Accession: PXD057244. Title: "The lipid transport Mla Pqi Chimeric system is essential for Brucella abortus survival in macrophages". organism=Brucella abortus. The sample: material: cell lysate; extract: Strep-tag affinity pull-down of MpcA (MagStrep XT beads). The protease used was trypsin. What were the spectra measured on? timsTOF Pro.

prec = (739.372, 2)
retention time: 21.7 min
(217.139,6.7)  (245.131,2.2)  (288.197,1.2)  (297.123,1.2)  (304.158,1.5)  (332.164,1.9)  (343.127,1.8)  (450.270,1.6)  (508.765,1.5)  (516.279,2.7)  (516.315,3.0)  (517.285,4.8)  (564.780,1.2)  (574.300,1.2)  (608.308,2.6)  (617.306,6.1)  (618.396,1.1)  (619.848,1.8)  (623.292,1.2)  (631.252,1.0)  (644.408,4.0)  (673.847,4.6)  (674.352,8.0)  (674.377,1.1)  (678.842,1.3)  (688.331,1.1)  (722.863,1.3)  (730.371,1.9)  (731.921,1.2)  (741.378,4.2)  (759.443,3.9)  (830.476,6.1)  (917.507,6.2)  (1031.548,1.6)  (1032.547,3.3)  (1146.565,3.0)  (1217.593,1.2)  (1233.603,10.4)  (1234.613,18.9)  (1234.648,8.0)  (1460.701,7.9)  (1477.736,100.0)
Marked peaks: 304.16 (y2 +ER), 516.32 (y4 +LV), 644.41 (y5 +K), 759.44 (y6 +D), 830.48 (y7 +A), 917.51 (y8 +S), 1031.55 (y9 +N), 516.28 (y9^2+), 1146.57 (y10 +D), 1233.60 (y11 +S), 617.31 (y11^2+), 673.85 (y12^2+ +I), 245.13 (b2 +MI), 332.16 (b3 +S), 564.78 (y10-H2O^2+), 608.31 (y11-H2O^2+), 217.14 (a2), 730.37 (p-H2O^2+), 1477.74 (p)
Peptide: MISDNSADKLVER (very high)
Mods: none
Chemical formula: C60H104N18O23S
Calculated mass: 1476.7242 Da
Backbone bonds with an ion: 10 of 12
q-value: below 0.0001
Protein: PmbA (pmbA, Q579N4)
Residues: 1-13
Protein's organism: Brucella abortus
Stretches of unproven order: L10-V11, E12-R13